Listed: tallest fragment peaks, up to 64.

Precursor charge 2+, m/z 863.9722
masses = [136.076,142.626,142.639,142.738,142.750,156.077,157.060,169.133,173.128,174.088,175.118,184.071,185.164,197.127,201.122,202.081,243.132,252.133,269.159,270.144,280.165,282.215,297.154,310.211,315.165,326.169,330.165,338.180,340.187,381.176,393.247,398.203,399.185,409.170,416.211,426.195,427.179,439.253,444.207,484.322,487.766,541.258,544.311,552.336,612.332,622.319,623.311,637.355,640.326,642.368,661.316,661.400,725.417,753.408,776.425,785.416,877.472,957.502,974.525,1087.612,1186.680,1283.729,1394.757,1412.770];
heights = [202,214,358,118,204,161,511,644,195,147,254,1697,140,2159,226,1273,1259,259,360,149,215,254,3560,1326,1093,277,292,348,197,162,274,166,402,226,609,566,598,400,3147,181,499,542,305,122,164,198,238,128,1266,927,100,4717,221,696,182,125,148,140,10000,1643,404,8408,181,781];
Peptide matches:
  (cam)-GSLEPVIPTDPLIYR, probability 65%
Ions assigned:
* 136.076 = immonium Y
* 169.133 = internal PV-CO
* 173.128 = internal SL-CO
* 174.088 = a2
* 175.118 = y1
* 184.071 = b2-H2O
* 197.127 = internal PV
* 201.122 = internal SL
* 202.081 = b2
* 243.132 = internal LE
* 297.154 = b3-H2O
* 310.211 = internal PVI
* 315.165 = b3
* 326.169 = internal EPV
* 330.165 = internal SLE
* 338.180 = y2
* 340.187 = internal LEP
* 416.211 = a4
* 426.195 = b4-H2O
* 439.253 = internal LEPV
* 444.207 = b4
* 487.766 = y8++
* 541.258 = b5
* 544.311 = y9++
* 612.332 = a6
* 622.319 = b6-H2O
* 637.355 = internal PTDPLI
* 640.326 = b6
* 642.368 = y11++
* 661.400 = y5
* 725.417 = a7
* 753.408 = b7
* 776.425 = y6
* 877.472 = y7
* 957.502 = y8-NH3
* 974.525 = y8
* 1087.612 = y9
* 1186.680 = y10
* 1283.729 = y11
* 1394.757 = y12-H2O
* 1412.770 = y12

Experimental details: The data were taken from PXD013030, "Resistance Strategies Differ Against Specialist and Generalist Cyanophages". Enzyme used for proteolysis: trypsin. Tandem mass spectra were obtained on Q Exactive by means of HCD fragmentation.